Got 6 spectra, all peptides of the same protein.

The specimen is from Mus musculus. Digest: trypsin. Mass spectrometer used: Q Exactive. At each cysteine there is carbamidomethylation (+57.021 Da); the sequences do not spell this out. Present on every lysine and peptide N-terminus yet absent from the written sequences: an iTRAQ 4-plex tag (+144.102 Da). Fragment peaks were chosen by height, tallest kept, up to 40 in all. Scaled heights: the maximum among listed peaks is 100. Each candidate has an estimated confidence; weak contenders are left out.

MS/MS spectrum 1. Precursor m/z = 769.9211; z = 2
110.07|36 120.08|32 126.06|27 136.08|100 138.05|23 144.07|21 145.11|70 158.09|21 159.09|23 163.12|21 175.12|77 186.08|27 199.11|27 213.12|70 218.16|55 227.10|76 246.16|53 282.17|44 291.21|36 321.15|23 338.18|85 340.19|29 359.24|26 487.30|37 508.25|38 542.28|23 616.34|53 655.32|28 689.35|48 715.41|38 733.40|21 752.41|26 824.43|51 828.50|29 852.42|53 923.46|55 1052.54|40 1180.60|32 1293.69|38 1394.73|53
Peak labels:
136.08 → Y immonium
338.18 → y2
175.12 → y1
145.11 → cleaved tag
218.16 → a1
246.16 → b1
616.34 → b4
824.43 → y6
1052.54 → y8
715.41 → b5
1293.69 → y10
487.30 → b3
1180.60 → y9
828.50 → b6
359.24 → b2
321.15 → y2-NH3
158.09 → y1-NH3
Sequences that fit:
1) TLQEVLIMEYR - 0.99

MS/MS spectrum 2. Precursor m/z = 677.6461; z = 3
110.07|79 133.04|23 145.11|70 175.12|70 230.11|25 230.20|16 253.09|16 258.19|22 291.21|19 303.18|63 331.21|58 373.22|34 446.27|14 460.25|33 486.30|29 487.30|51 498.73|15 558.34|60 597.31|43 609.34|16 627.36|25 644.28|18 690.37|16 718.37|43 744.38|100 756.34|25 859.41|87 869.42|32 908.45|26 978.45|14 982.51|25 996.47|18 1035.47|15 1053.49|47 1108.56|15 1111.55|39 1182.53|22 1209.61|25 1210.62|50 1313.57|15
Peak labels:
744.38 → y6
859.41 → y7
110.07 → H immonium
145.11 → cleaved tag
175.12 → y1
558.34 → b4
331.21 → y3
487.30 → b3
1053.49 → y9
597.31 → y5
718.37 → b5
460.25 → y4
230.11 → internal TQ
133.04 → C(cam) immonium
258.19 → b1
1182.53 → y10
644.28 → b10++
996.47 → y8
690.37 → a5
253.09 → internal HD
230.20 → a1
1035.47 → b8
498.73 → y8++
1313.57 → y11
978.45 → b7
Sequences that fit:
1) ITQACMEGHDFHEGVR - 0.99

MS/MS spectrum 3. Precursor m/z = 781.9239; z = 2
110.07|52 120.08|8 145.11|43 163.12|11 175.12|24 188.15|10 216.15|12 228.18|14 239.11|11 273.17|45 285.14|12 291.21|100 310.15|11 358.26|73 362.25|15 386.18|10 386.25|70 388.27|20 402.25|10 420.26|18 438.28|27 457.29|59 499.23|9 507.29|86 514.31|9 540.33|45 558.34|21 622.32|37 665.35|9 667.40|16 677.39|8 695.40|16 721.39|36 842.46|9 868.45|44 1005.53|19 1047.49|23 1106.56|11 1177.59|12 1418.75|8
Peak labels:
291.21 → y1
507.29 → y3
358.26 → a3
386.25 → b3
457.29 → b4
110.07 → H immonium
273.17 → b2
540.33 → b5-H2O
868.45 → y6
145.11 → cleaved tag
622.32 → y4
721.39 → y5
558.34 → b5
420.26 → y2
667.40 → a6
695.40 → b6
1177.59 → y9
285.14 → internal HF
216.15 → b1
239.11 → internal TH
1106.56 → y8
310.15 → internal ATH
402.25 → y2-H2O
188.15 → a1
386.18 → internal THF
499.23 → internal HFVD
842.46 → b7
665.35 → y11-H2O++
677.39 → b6-H2O
120.08 → F immonium
Sequences that fit:
1) AGIATHFVDSEK - 0.99

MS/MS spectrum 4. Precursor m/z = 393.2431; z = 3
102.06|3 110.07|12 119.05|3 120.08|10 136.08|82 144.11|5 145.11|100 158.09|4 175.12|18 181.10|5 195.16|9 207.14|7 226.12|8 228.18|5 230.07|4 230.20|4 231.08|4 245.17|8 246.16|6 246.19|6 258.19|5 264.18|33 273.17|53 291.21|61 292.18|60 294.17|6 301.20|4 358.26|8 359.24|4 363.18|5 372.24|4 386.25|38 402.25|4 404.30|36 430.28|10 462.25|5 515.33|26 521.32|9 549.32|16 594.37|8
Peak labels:
145.11 → cleaved tag
136.08 → Y immonium
291.21 → y1
273.17 → b1
386.25 → b2
404.30 → y2
515.33 → y3-NH3
549.32 → b3
521.32 → a3
358.26 → a2
226.12 → internal PQ
245.17 → a1
Sequences that fit:
1) QIYPQLK - 0.98

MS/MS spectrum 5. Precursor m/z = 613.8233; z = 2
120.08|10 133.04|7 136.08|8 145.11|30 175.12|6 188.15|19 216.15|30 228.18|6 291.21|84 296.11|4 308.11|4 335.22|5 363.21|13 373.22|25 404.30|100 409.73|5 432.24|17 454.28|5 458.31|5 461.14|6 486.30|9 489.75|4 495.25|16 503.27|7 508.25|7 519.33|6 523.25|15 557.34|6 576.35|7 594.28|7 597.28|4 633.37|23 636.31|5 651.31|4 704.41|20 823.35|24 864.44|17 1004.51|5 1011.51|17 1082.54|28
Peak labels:
404.30 → y2
291.21 → y1
216.15 → b1
145.11 → cleaved tag
823.35 → b7
633.37 → y5
704.41 → y6
188.15 → a1
1011.51 → y8
864.44 → y7
495.25 → a3
523.25 → b3
363.21 → b2
120.08 → F immonium
594.28 → b4
576.35 → y4
133.04 → C(cam) immonium
519.33 → y3
335.22 → a2
651.31 → b5
308.11 → internal FC
Sequences that fit:
1) AFCAGGDIK - 0.99

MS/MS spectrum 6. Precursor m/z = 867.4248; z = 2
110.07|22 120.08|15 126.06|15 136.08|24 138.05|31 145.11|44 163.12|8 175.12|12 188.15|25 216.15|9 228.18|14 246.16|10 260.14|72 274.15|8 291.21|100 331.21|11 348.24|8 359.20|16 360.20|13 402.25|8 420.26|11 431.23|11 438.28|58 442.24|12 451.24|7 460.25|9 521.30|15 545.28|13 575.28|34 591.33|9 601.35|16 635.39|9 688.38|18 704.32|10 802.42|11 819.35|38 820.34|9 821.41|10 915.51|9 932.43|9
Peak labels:
291.21 → y1
260.14 → b1
438.28 → y2
145.11 → cleaved tag
819.35 → b6
575.28 → b4
136.08 → Y immonium
688.38 → y4
359.20 → b2
601.35 → y3
120.08 → F immonium
442.24 → b3-H2O
802.42 → y5
331.21 → a2
704.32 → b5
915.51 → y6
932.43 → b7
460.25 → b3
Sequences that fit:
1) DVTDEDLNSYFK - 0.99

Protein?
3-hydroxyisobutyryl-CoA hydrolase, mitochondrial (Hibch, Q8QZS1).

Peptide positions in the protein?
QIYPQLK (66-72), AFCAGGDIK (92-100), AGIATHFVDSEK (209-220), TLQEVLIMEYR (320-330), ITQACMEGHDFHEGVR (331-346), DVTDEDLNSYFK (365-376).

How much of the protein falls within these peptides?
The peptides cover 67 of the 385 residues, i.e. 17%.